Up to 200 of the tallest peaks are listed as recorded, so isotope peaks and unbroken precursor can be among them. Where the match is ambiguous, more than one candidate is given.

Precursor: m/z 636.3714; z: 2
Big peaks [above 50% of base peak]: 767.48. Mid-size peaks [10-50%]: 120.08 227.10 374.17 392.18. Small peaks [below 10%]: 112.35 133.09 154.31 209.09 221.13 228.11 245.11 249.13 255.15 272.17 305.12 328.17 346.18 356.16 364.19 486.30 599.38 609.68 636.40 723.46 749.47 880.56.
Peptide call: (+42.01)-TTFIPALTLPR, 99%
Theoretical neutral mass: 1270.7285 Da | Matched intensity: 88% | Cleavages seen: 6 of 10
Annotated peaks:
767.48 → y(7)
120.08 → F immonium
374.17 → b(3)-H2O
227.10 → b(2)-H2O
392.18 → b(3)
364.19 → a(3)
221.13 → int(TF-CO)
245.11 → b(2)
880.56 → y(8)
599.38 → y(5)
255.15 → y(2)-NH3
272.17 → y(2)
486.30 → y(4)
249.13 → int(TF)
749.47 → y(7)-H2O
228.11 → b(2)-H2O isotope

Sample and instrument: The sample derives from Verticillium dahliae JR2. Sample details: strain: JR2; material: mycelium; medium: potato dextrose medium; time: 72 h growth; extract: GFP-Trap affinity pull-down. The peptides come from proteins digested with trypsin. The mass spectrometer was Q Exactive HF. Peaks come from MaxQuant's processed lists, in which most multiply charged fragments are given as 1+.